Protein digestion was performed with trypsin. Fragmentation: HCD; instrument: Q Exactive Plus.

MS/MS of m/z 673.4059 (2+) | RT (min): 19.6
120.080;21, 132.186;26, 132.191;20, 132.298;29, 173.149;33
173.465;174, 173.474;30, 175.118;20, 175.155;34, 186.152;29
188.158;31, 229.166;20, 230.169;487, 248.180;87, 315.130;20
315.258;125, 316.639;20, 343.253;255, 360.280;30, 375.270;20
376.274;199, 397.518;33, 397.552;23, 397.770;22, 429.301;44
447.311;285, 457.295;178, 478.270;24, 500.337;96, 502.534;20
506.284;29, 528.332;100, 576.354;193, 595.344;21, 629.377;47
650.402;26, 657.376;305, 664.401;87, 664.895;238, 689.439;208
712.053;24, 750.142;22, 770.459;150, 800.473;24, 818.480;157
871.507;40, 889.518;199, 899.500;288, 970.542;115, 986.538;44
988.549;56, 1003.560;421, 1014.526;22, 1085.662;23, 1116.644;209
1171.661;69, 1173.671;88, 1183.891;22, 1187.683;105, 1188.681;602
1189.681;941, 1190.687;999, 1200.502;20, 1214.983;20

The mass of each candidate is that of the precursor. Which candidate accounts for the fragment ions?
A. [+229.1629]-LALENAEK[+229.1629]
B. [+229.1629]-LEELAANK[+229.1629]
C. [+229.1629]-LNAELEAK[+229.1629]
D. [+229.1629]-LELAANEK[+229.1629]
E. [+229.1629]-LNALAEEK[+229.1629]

Pick C, [+229.1629]-LNAELEAK[+229.1629]. Series b and y, matched ions: 6 for A, 4 for B, 14 for C, 4 for D and 8 for E.

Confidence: high
Annotation: cleaved tag = 230.169, internal-NAE = 315.130, a1 = 315.258, b1 = 343.253, y1 = 376.274, a2 = 429.301, y2 = 447.311, b2 = 457.295, a3 = 500.337, b3 = 528.332, y3 = 576.354, a4 = 629.377, b4 = 657.376, parent-H2O²⁺ = 664.401, parent-NH3²⁺ = 664.895, y4 = 689.439, b5 = 770.459, y5-H2O = 800.473, y5 = 818.480, y6-H2O = 871.507, y6 = 889.518, b6 = 899.500, b7 = 970.542, y7-NH3 = 986.538, y7 = 1003.560